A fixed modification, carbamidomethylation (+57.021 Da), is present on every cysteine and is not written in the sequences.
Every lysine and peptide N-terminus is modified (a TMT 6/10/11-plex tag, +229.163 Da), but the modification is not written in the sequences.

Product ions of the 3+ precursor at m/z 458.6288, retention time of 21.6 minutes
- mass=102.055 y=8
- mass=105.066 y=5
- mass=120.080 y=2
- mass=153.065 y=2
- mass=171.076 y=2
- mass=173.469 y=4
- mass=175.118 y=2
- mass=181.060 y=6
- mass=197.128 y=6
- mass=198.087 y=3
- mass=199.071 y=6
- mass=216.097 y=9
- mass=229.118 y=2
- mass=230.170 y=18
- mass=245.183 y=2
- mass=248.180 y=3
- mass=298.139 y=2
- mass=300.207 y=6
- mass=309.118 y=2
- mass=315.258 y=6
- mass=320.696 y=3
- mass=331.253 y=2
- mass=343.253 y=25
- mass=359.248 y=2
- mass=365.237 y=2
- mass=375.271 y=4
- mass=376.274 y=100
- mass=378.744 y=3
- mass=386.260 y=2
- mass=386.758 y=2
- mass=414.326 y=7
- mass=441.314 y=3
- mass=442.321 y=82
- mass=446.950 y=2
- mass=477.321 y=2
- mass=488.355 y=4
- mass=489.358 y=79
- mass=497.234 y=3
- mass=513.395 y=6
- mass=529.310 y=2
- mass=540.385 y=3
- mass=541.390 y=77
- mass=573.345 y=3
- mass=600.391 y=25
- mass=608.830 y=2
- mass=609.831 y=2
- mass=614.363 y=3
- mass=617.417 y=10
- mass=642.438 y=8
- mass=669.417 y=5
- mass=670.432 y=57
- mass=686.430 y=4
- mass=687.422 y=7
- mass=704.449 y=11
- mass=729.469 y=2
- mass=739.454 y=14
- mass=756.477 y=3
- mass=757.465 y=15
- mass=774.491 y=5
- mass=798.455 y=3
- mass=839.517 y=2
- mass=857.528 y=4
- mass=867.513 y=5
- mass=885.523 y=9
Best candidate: LVVESQLK, 0.99
Modified residues: only the fixed ones
Theoretical neutral mass: 1372.8695 Da
Error: -3.6 ppm
Explained intensity: 84%
Species: Chaetomium thermophilum
Precursor neutral mass: 1372.865 Da
Residues the ladder does not order: none
Ions assigned:
- mass=102.055 y=8 ann=E immonium
- mass=105.066 y=5 ann=?
- mass=120.080 y=2 ann=?
- mass=153.065 y=2 ann=?
- mass=171.076 y=2 ann=?
- mass=173.469 y=4 ann=?
- mass=175.118 y=2 ann=?
- mass=181.060 y=6 ann=?
- mass=197.128 y=6 ann=?
- mass=198.087 y=3 ann=int SQ-H2O
- mass=199.071 y=6 ann=?
- mass=216.097 y=9 ann=int SQ
- mass=229.118 y=2 ann=int VE
- mass=230.170 y=18 ann=tag ion
- mass=245.183 y=2 ann=y2(2+)
- mass=248.180 y=3 ann=?
- mass=298.139 y=2 ann=?
- mass=300.207 y=6 ann=?
- mass=309.118 y=2 ann=?
- mass=315.258 y=6 ann=a1
- mass=320.696 y=3 ann=?
- mass=331.253 y=2 ann=?
- mass=343.253 y=25 ann=b1
- mass=359.248 y=2 ann=y1-NH3
- mass=365.237 y=2 ann=?
- mass=375.271 y=4 ann=?
- mass=376.274 y=100 ann=y1
- mass=378.744 y=3 ann=?
- mass=386.260 y=2 ann=?
- mass=386.758 y=2 ann=?
- mass=414.326 y=7 ann=a2
- mass=441.314 y=3 ann=?
- mass=442.321 y=82 ann=b2
- mass=446.950 y=2 ann=?
- mass=477.321 y=2 ann=?
- mass=488.355 y=4 ann=?
- mass=489.358 y=79 ann=y2
- mass=497.234 y=3 ann=?
- mass=513.395 y=6 ann=a3
- mass=529.310 y=2 ann=?
- mass=540.385 y=3 ann=?
- mass=541.390 y=77 ann=b3
- mass=573.345 y=3 ann=?
- mass=600.391 y=25 ann=y3-NH3
- mass=608.830 y=2 ann=?
- mass=609.831 y=2 ann=?
- mass=614.363 y=3 ann=?
- mass=617.417 y=10 ann=y3
- mass=642.438 y=8 ann=a4
- mass=669.417 y=5 ann=?
- mass=670.432 y=57 ann=b4
- mass=686.430 y=4 ann=?
- mass=687.422 y=7 ann=y4-NH3
- mass=704.449 y=11 ann=y4
- mass=729.469 y=2 ann=a5
- mass=739.454 y=14 ann=b5-H2O
- mass=756.477 y=3 ann=?
- mass=757.465 y=15 ann=b5
- mass=774.491 y=5 ann=?
- mass=798.455 y=3 ann=?
- mass=839.517 y=2 ann=?
- mass=857.528 y=4 ann=a6
- mass=867.513 y=5 ann=b6-H2O
- mass=885.523 y=9 ann=b6

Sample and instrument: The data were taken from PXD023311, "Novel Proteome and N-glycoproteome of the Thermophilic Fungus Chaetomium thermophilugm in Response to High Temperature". The biological material was derived from Thermochaetoides thermophila. Enzyme: trypsin. Which instrument and fragmentation? Q Exactive Plus and HCD.